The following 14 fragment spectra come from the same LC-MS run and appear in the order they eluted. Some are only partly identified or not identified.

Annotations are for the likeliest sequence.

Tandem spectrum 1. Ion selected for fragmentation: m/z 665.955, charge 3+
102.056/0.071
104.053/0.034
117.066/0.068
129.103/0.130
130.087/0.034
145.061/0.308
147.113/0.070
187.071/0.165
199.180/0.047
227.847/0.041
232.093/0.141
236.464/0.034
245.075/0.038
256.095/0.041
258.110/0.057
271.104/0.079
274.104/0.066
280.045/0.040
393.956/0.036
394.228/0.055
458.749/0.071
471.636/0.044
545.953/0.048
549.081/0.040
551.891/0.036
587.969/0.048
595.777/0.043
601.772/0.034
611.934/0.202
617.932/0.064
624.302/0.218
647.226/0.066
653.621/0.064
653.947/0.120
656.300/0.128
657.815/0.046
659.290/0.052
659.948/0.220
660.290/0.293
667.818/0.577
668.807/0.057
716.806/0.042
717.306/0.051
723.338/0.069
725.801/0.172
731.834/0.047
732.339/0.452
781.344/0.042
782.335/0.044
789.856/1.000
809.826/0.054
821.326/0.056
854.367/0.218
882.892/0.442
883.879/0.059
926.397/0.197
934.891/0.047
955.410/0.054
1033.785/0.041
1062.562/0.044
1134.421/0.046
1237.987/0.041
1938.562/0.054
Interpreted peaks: y1+ = 147.113; y7++ = 394.228; y8++ = 458.749; y11++ = 624.302; y12++ = 667.818; y13++ = 732.339; y14++ = 789.856; y15++ = 854.367; y16++ = 882.892; y17++ = 926.397; y17+++ = 617.932; b2+ = 145.061; b3+ = 232.093; y1-H2O+ = 129.103; y1-NH3+ = 130.087; y13-H2O++ = 723.338; y14-NH3++ = 781.344; b4-H2O+ = 271.104; a2+ = 117.066; parent-H2O+++ = 659.948; parent-NH3+++ = 660.290; internal GE = 187.071; internal ED = 245.075; internal SGE-H2O = 256.095; internal SGE = 274.104; immonium E = 102.056
Sequence: SGSGEDESSEDEARAARDK
Confidence in the match: 99%
Mods: none
Formula: C75H122N26O38

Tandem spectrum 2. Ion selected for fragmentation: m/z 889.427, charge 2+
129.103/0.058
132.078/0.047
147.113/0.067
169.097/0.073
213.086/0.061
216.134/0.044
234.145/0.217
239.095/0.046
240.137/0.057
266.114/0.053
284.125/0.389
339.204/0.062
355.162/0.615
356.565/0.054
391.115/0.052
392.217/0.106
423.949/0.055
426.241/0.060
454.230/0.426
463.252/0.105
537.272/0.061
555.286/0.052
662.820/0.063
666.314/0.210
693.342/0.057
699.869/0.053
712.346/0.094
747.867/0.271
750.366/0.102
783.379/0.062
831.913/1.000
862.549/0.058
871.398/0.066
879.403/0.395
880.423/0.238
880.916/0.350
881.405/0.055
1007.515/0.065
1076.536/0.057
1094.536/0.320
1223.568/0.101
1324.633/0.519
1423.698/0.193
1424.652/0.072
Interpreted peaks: y1+ = 147.113; y2+ = 234.145; y4+ = 392.217; y5+ = 463.252; y7+ = 693.342; y8+ = 750.366; y9+ = 879.403; y10+ = 1007.515; y11+ = 1094.536; y12+ = 1223.568; y13+ = 1324.633; y13++ = 662.820; y14+ = 1423.698; y14++ = 712.346; y15++ = 747.867; y16++ = 783.379; y17++ = 831.913; b2+ = 213.086; b3+ = 284.125; b4+ = 355.162; b5+ = 454.230; b6+ = 555.286; y1-H2O+ = 129.103; y2-H2O+ = 216.134; y11-H2O+ = 1076.536; b3-H2O+ = 266.114; b6-H2O+ = 537.272; b7-H2O+ = 666.314; parent-H2O++ = 880.423; parent-NH3++ = 880.916; internal PA = 169.097; internal PAA = 240.137; internal PAAV = 339.204
Sequence: DPAAVTESKEGTEASASK
Confidence in the match: 99%
Mods: none
Formula: C72H120N20O32

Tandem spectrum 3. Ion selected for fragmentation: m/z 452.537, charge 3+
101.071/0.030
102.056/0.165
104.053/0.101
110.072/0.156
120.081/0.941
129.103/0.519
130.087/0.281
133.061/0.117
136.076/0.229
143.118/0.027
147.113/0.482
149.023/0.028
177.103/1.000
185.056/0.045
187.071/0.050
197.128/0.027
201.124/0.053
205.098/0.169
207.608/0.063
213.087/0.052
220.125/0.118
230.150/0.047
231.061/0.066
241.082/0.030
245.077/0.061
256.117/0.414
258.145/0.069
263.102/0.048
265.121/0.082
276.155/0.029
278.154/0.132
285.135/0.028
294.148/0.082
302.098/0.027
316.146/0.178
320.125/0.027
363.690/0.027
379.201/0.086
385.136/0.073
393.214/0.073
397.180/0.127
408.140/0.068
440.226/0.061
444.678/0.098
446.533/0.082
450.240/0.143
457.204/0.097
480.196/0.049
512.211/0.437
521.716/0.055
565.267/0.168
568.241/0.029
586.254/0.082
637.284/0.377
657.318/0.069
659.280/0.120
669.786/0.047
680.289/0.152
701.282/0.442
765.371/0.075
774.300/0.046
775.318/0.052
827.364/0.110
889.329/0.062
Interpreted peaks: y1+ = 147.113; y2+ = 278.154; y3+ = 379.201; y4+ = 450.240; y5+ = 565.267; y6+ = 680.289; y7+ = 827.364; b3++ = 207.608; b4++ = 265.121; y1-H2O+ = 129.103; y1-NH3+ = 130.087; b2-NH3+ = 241.082; b3-NH3+ = 397.180; b4-NH3+ = 512.211; b4-H2O++ = 256.117; b5-NH3+ = 659.280; b6-NH3+ = 774.300; b7-NH3+ = 889.329; b7-H2O++ = 444.678; b8-H2O++ = 480.196; a1+ = 101.071; parent-H2O+++ = 446.533; internal DA = 187.071; internal DD = 231.061; internal N[+0.9840]F = 263.102; internal DDA = 302.098; immonium E = 102.056; immonium M = 104.053; immonium F = 120.081
Sequence: QERN[+0.9840]FDDATMK
Confidence in the match: 90%
Alternative assignments: Q[+0.9840]ERNFDDATMK (5%)
Mods: deamidation on N4
Formula: C55H86N16O22S

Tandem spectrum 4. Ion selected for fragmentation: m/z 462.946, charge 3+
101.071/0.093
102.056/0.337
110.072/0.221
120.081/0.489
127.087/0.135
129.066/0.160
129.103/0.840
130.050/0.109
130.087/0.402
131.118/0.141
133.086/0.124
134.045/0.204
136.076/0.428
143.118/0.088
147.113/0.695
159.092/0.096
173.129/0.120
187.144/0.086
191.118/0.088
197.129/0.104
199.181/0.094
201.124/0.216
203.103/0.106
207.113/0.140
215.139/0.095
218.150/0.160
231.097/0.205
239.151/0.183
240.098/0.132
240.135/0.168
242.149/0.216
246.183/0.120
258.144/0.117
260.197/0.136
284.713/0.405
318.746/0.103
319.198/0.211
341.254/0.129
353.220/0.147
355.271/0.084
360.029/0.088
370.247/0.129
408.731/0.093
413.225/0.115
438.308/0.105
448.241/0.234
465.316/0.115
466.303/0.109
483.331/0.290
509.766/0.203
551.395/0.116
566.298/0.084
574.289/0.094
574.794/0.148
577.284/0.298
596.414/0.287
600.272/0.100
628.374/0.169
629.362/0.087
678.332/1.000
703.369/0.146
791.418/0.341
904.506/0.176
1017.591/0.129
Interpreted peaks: y1+ = 147.113; y2+ = 218.150; y3+ = 319.198; y4+ = 448.241; y5+ = 577.284; y6+ = 678.332; y7+ = 791.418; y8+ = 904.506; y9+ = 1017.591; b2+ = 242.149; b3+ = 370.247; b4+ = 483.331; b5+ = 596.414; y1-H2O+ = 129.103; y1-NH3+ = 130.087; y2-NH3+ = 201.124; y11-H2O++ = 628.374; b3-NH3+ = 353.220; b4-H2O+ = 465.316; b4-NH3+ = 466.303; internal IT-CO = 187.144; internal IT-H2O = 197.129; internal TE-CO = 203.103; internal IT = 215.139; internal TE = 231.097; internal KLI = 355.271; immonium Q = 101.071; immonium E = 102.056
Sequence: IQKLIITEETAK
Confidence in the match: 99%
Mods: none
Formula: C62H111N15O20

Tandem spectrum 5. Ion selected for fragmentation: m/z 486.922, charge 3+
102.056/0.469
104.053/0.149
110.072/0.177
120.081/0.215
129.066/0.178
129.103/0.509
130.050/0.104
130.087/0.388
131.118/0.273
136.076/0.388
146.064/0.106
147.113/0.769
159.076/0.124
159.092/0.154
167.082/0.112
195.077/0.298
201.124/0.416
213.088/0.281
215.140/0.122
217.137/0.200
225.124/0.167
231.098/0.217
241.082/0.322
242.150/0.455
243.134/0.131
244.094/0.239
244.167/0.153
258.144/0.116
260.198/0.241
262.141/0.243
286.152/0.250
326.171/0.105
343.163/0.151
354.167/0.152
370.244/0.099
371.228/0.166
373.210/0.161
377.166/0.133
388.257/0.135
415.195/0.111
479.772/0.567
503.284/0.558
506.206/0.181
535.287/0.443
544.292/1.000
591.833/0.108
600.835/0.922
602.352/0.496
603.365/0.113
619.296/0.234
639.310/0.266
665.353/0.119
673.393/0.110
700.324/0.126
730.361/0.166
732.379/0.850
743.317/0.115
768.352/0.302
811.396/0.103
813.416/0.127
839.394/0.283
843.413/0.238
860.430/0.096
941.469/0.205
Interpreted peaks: y1+ = 147.113; y2+ = 260.198; y3+ = 388.257; y4+ = 503.284; y5+ = 602.352; y6+ = 673.393; y8++ = 479.772; y9++ = 544.292; y10++ = 600.835; y11++ = 665.353; y1-H2O+ = 129.103; y1-NH3+ = 130.087; y3-H2O+ = 370.244; y3-NH3+ = 371.228; y9-H2O++ = 535.287; y10-H2O++ = 591.833; b2-H2O+ = 241.082; b3-H2O+ = 354.167; b5-H2O+ = 639.310; b6-H2O+ = 768.352; b7-H2O+ = 839.394; a1+ = 102.056; a2+ = 231.098; internal EL-CO = 215.140; internal EL-H2O = 225.124; internal QI = 242.150; internal EL = 243.134; internal DQ = 244.094; internal ER = 286.152; internal VDQ = 343.163; internal ERQ[+0.9840] = 415.195
Sequence: EELERQ[+0.9840]AVDQIK
Confidence in the match: 99%
Mods: deamidation on Q6
Formula: C61H103N17O24

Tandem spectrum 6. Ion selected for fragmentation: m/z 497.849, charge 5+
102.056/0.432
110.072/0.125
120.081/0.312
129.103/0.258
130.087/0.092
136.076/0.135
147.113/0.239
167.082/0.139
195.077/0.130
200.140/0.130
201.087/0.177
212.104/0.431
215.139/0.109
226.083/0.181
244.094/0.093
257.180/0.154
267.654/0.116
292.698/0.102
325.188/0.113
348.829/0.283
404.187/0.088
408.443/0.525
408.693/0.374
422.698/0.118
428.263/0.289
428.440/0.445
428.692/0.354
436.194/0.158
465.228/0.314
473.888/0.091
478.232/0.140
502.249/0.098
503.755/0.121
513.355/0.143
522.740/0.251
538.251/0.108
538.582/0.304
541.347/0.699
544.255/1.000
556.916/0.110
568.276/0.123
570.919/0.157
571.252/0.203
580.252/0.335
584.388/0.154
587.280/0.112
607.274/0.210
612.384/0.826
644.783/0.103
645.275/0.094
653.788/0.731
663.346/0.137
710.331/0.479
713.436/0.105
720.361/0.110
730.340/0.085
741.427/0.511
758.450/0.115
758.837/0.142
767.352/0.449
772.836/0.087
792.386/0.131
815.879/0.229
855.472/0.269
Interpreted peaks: y1+ = 147.113; y5++ = 267.654; y6+ = 663.346; y7+ = 792.386; y8++ = 465.228; y9++ = 522.740; y9+++ = 348.829; y10++ = 580.252; y11++ = 653.788; y11+++ = 436.194; y12++ = 710.331; y12+++ = 473.888; y13++ = 767.352; y14++ = 815.879; y14+++ = 544.255; b4+ = 428.263; b5+ = 541.347; b6+ = 612.384; b7+ = 741.427; b8+ = 855.472; y1-H2O+ = 129.103; y1-NH3+ = 130.087; y10-H2O++ = 571.252; y11-H2O++ = 644.783; y11-NH3++ = 645.275; y13-NH3++ = 758.837; a5+ = 513.355; a6+ = 584.388; a7+ = 713.436; internal AE = 201.087; internal NP = 212.104; internal TL = 215.139; internal EN-H2O = 226.083; internal EN = 244.094; internal PNL = 325.188; internal PNLFD = 587.280; immonium E = 102.056; immonium H = 110.072; immonium F = 120.081
Sequence: VRATLAENPNLFDDHEEGRSSK
Confidence in the match: 99%
Mods: none
Formula: C104H165N33O38

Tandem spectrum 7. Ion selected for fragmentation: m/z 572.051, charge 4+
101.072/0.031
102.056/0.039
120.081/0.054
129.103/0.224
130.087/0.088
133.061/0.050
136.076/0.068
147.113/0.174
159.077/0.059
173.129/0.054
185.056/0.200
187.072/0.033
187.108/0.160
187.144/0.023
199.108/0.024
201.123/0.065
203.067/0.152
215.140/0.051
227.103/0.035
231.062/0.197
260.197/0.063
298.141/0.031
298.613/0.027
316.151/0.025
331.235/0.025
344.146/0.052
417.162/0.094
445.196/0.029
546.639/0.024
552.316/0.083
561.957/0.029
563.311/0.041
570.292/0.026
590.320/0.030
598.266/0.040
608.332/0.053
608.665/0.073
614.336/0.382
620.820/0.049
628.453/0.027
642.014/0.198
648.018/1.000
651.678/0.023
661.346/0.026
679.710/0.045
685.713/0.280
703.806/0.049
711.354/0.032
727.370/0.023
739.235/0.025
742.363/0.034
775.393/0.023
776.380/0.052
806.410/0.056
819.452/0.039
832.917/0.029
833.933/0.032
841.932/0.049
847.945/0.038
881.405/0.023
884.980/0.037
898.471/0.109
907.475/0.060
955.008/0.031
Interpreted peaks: y1+ = 147.113; y2+ = 260.197; y3+ = 331.235; y14+++ = 552.316; y16+++ = 614.336; y17+++ = 648.018; y18+++ = 685.713; b2+ = 231.062; b3+ = 344.146; b4+ = 445.196; y1-H2O+ = 129.103; y1-NH3+ = 130.087; y14-NH3++ = 819.452; a2+ = 203.067; a3+ = 316.151; internal TG = 159.077; internal GE = 187.072; internal IT-CO = 187.144; internal EP-CO = 199.108; internal IT = 215.140; internal EP = 227.103; immonium E = 102.056
Sequence: DDITGEPLIRRSDDNEKALK
Confidence in the match: 90%
Mods: none
Formula: C95H161N29O36

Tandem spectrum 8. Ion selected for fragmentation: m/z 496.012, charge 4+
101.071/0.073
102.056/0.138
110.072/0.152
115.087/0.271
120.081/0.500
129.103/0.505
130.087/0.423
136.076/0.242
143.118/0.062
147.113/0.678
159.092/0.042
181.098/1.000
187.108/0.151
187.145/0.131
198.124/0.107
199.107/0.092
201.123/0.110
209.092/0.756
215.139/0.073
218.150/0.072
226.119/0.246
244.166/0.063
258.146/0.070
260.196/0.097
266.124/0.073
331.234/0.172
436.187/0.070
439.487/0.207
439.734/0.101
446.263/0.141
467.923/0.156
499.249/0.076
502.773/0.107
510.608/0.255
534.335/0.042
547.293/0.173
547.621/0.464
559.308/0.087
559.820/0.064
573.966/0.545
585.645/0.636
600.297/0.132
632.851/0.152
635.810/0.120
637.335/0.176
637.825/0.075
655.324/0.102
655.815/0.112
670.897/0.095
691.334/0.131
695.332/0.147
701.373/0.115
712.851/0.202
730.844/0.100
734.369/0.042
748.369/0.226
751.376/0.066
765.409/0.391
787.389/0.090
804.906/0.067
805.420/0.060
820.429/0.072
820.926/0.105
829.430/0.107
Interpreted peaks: y1+ = 147.113; y2+ = 260.196; y3+ = 331.234; y4+ = 446.263; y9++ = 502.773; y10++ = 559.308; y11++ = 632.851; y12++ = 701.373; y12+++ = 467.923; y14++ = 765.409; y14+++ = 510.608; y15++ = 829.430; y16+++ = 585.645; y16++++ = 439.487; y1-H2O+ = 129.103; y1-NH3+ = 130.087; y15-H2O++ = 820.429; y15-NH3++ = 820.926; b2-H2O+ = 209.092; a1+ = 102.056; a2+ = 199.107; internal PQ-CO = 198.124; internal LS = 201.123; internal PQ = 226.119; internal GAH = 266.124; immonium Q = 101.071; immonium H = 110.072; immonium F = 120.081; y16++++ M+1 = 439.734
Sequence: EPPQGAHFLSRSLDDALK
Confidence in the match: 99%
Mods: none
Formula: C87H137N25O28

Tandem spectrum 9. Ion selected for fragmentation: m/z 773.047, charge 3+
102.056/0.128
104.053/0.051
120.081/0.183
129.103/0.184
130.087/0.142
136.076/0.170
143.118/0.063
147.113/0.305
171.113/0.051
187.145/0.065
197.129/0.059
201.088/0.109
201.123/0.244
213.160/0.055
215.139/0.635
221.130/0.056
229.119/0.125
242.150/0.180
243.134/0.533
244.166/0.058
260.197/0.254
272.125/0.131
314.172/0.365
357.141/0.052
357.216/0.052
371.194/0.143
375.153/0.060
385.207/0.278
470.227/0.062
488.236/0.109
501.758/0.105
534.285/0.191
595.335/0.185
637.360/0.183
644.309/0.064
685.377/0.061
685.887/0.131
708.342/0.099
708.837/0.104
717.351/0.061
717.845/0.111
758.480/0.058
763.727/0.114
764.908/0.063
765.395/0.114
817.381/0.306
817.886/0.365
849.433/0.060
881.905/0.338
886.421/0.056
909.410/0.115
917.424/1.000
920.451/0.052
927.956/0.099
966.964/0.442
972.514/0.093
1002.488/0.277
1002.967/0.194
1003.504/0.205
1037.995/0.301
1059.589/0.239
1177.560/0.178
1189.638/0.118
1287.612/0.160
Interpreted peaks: y1+ = 147.113; y4+ = 534.285; y7+ = 849.433; y8+ = 920.451; y11+ = 1177.560; y13++ = 717.351; y15++ = 817.381; y16++ = 881.905; y17++ = 917.424; y18++ = 966.964; y19++ = 1002.488; y20++ = 1037.995; b2+ = 243.134; b3+ = 314.172; b4+ = 385.207; y1-H2O+ = 129.103; y1-NH3+ = 130.087; y12-H2O+ = 1287.612; y12-H2O++ = 644.309; y13-H2O++ = 708.342; y13-NH3++ = 708.837; a2+ = 215.139; a4+ = 357.216; internal AV-CO = 143.118; internal AV = 171.113; internal EA = 201.088; internal LS = 201.123; internal AAV = 242.150; internal EAA = 272.125; internal EAAV = 371.194; immonium E = 102.056; y15++ M+1 = 817.886
Sequence: LEAAVAEAEQQGEAALSDARC[+57.0215]K
Confidence in the match: 99%
Mods: carbamidomethylation on C21
Formula: C94H157N29O37S

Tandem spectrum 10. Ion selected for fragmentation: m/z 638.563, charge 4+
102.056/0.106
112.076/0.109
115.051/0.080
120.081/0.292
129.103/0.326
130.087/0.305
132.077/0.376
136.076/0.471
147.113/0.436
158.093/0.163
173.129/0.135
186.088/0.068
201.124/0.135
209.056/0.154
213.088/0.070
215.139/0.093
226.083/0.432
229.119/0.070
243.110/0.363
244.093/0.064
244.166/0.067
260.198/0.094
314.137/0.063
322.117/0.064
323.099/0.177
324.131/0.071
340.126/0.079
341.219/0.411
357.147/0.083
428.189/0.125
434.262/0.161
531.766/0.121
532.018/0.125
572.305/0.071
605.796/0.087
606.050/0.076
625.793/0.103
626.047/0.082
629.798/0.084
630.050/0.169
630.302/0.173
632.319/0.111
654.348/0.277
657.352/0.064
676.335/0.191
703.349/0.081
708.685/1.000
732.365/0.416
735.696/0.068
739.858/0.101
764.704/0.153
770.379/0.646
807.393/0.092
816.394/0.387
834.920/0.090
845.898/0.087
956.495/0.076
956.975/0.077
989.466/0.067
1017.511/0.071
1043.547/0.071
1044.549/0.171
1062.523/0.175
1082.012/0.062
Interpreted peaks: y1+ = 147.113; y2+ = 260.198; y4+ = 434.262; y11++ = 657.352; y14++ = 834.920; y17+++ = 676.335; y18++ = 1062.523; y18+++ = 708.685; y19+++ = 732.365; y20+++ = 770.379; b2+ = 243.110; b4+ = 428.189; y1-H2O+ = 129.103; y1-NH3+ = 130.087; b2-NH3+ = 226.083; b3-NH3+ = 340.126; internal NA-CO = 158.093; internal SL-CO = 173.129; internal NA = 186.088; internal SL = 201.124; internal PD = 213.088; internal LD = 229.119; internal EN = 244.093; immonium E = 102.056; immonium F = 120.081
Sequence: NQNAPDSRPEENFFSRLDSSLK
Confidence in the match: 90%
Mods: none
Formula: C108H167N33O39

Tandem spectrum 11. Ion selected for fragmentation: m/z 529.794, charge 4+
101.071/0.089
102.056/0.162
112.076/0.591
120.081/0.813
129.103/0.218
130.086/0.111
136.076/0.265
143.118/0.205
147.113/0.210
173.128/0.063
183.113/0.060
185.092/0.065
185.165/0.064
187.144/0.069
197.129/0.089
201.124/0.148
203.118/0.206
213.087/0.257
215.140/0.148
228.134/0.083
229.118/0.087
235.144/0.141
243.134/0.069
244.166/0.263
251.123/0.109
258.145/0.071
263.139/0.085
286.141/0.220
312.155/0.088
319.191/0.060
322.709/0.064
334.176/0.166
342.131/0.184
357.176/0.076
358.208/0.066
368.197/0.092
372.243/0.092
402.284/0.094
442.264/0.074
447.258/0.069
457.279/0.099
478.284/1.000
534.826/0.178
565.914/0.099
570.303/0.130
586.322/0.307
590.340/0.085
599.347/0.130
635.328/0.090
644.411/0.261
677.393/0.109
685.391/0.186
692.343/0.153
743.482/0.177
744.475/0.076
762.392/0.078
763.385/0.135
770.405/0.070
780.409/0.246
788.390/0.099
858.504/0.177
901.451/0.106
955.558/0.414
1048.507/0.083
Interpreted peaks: y1+ = 147.113; y3+ = 402.284; y5+ = 644.411; y5++ = 322.709; y6+ = 743.482; y6++ = 372.243; y7+ = 858.504; y8+ = 955.558; y8++ = 478.284; y8+++ = 319.191; y9++ = 534.826; y10++ = 599.347; b9+ = 1048.507; y1-H2O+ = 129.103; y1-NH3+ = 130.086; y10-H2O++ = 590.340; internal PDV = 312.155; internal AKEL = 442.264; immonium E = 102.056; immonium F = 120.081
Sequence: [+42.0106]-FMKVDGAKELPDVLERVK
Confidence in the match: 90%
Mods: acetylation on the N-terminus
Formula: C95H158N24O28S

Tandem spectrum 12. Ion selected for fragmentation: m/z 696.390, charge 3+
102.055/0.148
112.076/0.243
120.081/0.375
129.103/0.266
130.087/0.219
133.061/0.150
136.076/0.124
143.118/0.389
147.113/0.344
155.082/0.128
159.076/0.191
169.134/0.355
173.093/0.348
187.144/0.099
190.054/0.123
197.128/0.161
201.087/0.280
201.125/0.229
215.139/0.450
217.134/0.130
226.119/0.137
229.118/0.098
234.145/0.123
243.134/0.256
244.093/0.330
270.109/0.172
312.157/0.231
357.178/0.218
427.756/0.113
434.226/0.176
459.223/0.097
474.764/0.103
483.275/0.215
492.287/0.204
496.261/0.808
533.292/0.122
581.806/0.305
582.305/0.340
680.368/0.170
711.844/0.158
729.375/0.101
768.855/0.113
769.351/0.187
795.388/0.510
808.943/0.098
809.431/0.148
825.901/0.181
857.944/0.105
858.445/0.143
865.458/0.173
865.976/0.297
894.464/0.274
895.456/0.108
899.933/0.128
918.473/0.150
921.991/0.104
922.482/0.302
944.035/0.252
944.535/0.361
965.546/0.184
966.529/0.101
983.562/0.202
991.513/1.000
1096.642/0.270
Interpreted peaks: y1+ = 147.113; y4+ = 434.226; y5+ = 533.292; y6+ = 680.368; y7+ = 795.388; y8+ = 894.464; y9+ = 991.513; y9++ = 496.261; y17++ = 944.035; b2+ = 201.087; b9+ = 983.562; b9++ = 492.287; b10+ = 1096.642; y1-H2O+ = 129.103; y1-NH3+ = 130.087; b9-H2O+ = 965.546; b9-NH3+ = 966.529; b9-H2O++ = 483.275; a2+ = 173.093; internal PV-CO = 169.134; internal IT-CO = 187.144; internal PV = 197.128; internal VT = 201.125; internal IT = 215.139; internal PVD = 312.157; internal PVDF = 459.223; immonium E = 102.055; immonium F = 120.081; immonium K(ac) = 143.118; y17++ M+1 = 944.535
Sequence: AEK[+42.0106]NGVKITLPVDFVTADK
Confidence in the match: 50%
Alternative assignments: [+42.0106]-AEKNGVKITLPVDFVTADK (40%); AEKNGVK[+42.0106]ITLPVDFVTADK (10%)

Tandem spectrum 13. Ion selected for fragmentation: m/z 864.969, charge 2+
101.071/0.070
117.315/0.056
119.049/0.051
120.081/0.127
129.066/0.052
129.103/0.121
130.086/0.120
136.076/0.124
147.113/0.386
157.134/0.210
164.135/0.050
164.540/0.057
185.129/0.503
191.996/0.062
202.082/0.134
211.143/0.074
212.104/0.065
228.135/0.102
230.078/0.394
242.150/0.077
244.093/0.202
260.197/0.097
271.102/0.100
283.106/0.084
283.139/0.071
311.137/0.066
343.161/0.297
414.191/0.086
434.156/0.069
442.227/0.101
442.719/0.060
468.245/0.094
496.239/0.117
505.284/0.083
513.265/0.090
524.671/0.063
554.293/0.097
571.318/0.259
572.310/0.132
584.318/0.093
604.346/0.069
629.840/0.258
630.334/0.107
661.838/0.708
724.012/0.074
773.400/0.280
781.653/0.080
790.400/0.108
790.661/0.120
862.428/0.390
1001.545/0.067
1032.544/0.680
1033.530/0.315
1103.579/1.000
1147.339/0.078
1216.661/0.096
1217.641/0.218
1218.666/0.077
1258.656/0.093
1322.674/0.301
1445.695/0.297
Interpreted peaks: y1+ = 147.113; y2+ = 260.197; y4+ = 505.284; y5+ = 604.346; y7+ = 862.428; y9+ = 1032.544; y10+ = 1103.579; y11+ = 1216.661; b2+ = 185.129; b5+ = 513.265; y1-H2O+ = 129.103; y1-NH3+ = 130.086; b5-NH3+ = 496.239; a2+ = 157.134; internal IAG = 242.150; internal N[+0.9840]NI = 343.161; internal VN[+0.9840]NI = 442.227
Sequence: LAVN[+0.9840]NIAGIEEVNMIK
Confidence in the match: 60%
Alternative assignments: LAVNN[+0.9840]IAGIEEVNMIK (35%)

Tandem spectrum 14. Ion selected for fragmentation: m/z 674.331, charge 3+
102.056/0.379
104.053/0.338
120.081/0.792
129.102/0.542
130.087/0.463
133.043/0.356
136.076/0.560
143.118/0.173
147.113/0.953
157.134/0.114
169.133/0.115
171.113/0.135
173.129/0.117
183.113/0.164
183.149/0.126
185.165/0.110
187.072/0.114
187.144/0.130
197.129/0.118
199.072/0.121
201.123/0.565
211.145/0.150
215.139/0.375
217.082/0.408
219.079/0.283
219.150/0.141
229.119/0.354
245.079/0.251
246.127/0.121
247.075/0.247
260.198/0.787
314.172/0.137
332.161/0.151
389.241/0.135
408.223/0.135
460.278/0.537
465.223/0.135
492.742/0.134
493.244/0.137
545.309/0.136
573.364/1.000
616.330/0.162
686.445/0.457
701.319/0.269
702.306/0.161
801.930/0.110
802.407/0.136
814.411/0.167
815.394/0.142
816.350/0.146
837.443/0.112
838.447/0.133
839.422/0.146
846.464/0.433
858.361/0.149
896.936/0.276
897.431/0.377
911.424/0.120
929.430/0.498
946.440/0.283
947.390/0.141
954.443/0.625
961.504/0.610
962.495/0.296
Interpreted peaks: y1+ = 147.113; y2+ = 260.198; y3+ = 389.241; y4+ = 460.278; y5+ = 573.364; y6+ = 686.445; y8+ = 961.504; y14++ = 839.422; y15++ = 896.936; y16++ = 954.443; b2+ = 229.119; b6+ = 702.306; b7+ = 815.394; b8+ = 929.430; b8++ = 465.223; y1-H2O+ = 129.102; y1-NH3+ = 130.087; b8-H2O+ = 911.424; a2+ = 201.123; internal MD-CO = 219.079; internal MD = 247.075; internal IAE = 314.172; immonium E = 102.056; immonium M = 104.053; immonium C(cam) = 133.043; y15++ M+1 = 897.431
Sequence: LDN[+0.9840]SRDLNMDC[+57.0215]IIAEIK
Confidence in the match: 90%
Alternative assignments: LDNSRDLN[+0.9840]MDC[+57.0215]IIAEIK (5%)
Mods: deamidation on N3 and carbamidomethylation on C11
Formula: C83H141N23O31S2

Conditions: The sample was sourced from Homo sapiens. The sample: material: colorectal tissue, microdissected cells (FFPE); clinical group: cancer. The protease used was trypsin. Method used for fragmentation: HCD.